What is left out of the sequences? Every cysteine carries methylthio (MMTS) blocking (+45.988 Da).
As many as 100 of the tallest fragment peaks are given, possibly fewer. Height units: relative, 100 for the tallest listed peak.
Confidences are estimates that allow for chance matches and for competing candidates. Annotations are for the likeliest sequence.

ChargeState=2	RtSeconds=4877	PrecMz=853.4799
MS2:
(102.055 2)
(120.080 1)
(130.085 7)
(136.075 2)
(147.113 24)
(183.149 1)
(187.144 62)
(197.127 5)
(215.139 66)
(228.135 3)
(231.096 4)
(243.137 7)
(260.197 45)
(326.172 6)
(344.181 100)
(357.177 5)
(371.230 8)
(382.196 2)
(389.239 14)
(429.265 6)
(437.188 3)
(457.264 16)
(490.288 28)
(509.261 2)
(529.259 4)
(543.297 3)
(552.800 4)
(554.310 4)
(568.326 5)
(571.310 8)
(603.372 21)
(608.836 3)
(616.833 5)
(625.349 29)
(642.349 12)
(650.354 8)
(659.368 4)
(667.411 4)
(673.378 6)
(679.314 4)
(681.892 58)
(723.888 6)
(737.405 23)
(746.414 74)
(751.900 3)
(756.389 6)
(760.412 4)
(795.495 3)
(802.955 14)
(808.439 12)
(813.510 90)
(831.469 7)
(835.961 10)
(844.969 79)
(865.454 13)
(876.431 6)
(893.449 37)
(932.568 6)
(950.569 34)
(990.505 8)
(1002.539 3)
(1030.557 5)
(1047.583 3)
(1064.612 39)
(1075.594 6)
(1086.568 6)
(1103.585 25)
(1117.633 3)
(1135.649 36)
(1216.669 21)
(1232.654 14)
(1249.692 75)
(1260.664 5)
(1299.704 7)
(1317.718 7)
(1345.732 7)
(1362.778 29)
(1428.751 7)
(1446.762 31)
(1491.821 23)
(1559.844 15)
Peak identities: 147.113 (y1 +K), 260.197 (y2 +L), 389.239 (y3 +E), 490.288 (y4 +T), 603.372 (y5 +L), 813.510 (y7 +PI), 950.569 (y8 +H), 1064.612 (y9 +N), 1135.649 (y10 +A), 568.326 (y10++), 1249.692 (y11 +N), 625.349 (y11++), 1362.778 (y12 +I), 681.892 (y12++), 1491.821 (y13 +E), 746.414 (y13++), 802.955 (y14++ +L), 215.139 (b2 +TL), 344.181 (b3 +E), 457.264 (b4 +I), 571.310 (b5 +N), 642.349 (b6 +A), 756.389 (b7 +N), 893.449 (b8 +H), 990.505 (b9 +P), 1103.585 (b10 +I), 1216.669 (b11 +L), 608.836 (b11++), 1317.718 (b12 +T), 659.368 (b12++), 1446.762 (b13 +E), 723.888 (b13++), 1559.844 (b14 +L), 130.085 (y1-NH3), 371.230 (y3-H2O), 795.495 (y7-H2O), 1047.583 (y9-NH3), 1117.633 (y10-H2O), 616.833 (y11-NH3++), 673.378 (y12-NH3++), 737.405 (y13-H2O++), 197.127 (b2-H2O), 326.172 (b3-H2O), 876.431 (b8-NH3), 1086.568 (b10-NH3), 1299.704 (b12-H2O), 650.354 (b12-H2O++), 1428.751 (b13-H2O), 187.144 (a2), 865.454 (a8), 1075.594 (a10), 844.969 (prec-NH3++), 228.135 (IN internal), 231.096 (TE internal), 357.177 (EIN internal), 437.188 (NANH internal), 102.055 (immonium E)
ID: TLEINANHPILTELK
Conf.: 0.99
Modified residues: none
Precursor mass error: +2.5 ppm
Intensity explained: 91%
Measured neutral mass: 1704.945 Da
Residues whose order the peaks leave open: none

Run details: The analysed material came from Paramecium triaurelia. Experimental condition: strain: 51; material: whole cells; time: about 1.5 h before onset of autogamy; extract: anti-FLAG immunoprecipitation. Enzyme used for proteolysis: trypsin. The instrument was LTQ Orbitrap Elite.